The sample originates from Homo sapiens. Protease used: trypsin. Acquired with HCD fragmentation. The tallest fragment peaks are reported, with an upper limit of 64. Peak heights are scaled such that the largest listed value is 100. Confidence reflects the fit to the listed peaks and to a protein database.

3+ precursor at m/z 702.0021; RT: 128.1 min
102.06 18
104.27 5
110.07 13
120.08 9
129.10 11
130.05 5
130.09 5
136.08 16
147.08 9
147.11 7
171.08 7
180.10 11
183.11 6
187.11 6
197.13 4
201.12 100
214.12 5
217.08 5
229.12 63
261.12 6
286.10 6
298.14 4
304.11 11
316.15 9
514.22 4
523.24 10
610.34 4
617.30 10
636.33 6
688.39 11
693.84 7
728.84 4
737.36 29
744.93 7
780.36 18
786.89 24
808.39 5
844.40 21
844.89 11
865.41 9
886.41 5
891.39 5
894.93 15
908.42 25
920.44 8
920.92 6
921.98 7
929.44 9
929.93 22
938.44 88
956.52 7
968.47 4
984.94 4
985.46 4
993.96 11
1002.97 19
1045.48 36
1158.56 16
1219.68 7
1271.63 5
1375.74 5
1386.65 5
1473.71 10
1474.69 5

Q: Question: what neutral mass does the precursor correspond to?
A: Computed: 2102.984 Da. Method: (m/z − 1.00728) × 3.

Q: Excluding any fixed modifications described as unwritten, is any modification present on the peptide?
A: No modification to report.

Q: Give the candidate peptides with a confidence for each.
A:
* VESTDVSDLLHQYREANQ | 0.99

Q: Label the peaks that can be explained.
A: 102.06 -> E immonium, 110.07 -> H immonium, 130.05 -> y1-NH3, 136.08 -> Y immonium, 147.08 -> y1, 187.11 -> internal VS, 201.12 -> a2, 217.08 -> internal ES, 229.12 -> b2, 261.12 -> y2, 286.10 -> internal STD-H2O, 298.14 -> b3-H2O, 304.11 -> internal STD, 316.15 -> b3, 514.22 -> b5-H2O, 523.24 -> y8++, 617.30 -> y5, 636.33 -> y10++, 693.84 -> y11++, 728.84 -> y12-NH3++, 737.36 -> y12++, 780.36 -> y6, 786.89 -> y13++, 844.40 -> y14++, 886.41 -> y15-NH3++, 891.39 -> y7-NH3, 894.93 -> y15++, 908.42 -> y7, 929.44 -> y16-H2O++, 929.93 -> y16-NH3++, 938.44 -> y16++, 993.96 -> y17-H2O++, 1002.97 -> y17++, 1045.48 -> y8, 1158.56 -> y9, 1386.65 -> y11, 1473.71 -> y12

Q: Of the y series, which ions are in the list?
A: y1, y2, y5, y6, y7, y8, y9, y10, y11, y12, y13, y14, y15, y16 and y17.

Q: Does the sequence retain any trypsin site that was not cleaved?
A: Missed cleavages: 1; C-terminal to R14.

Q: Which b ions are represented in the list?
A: b2 and b3.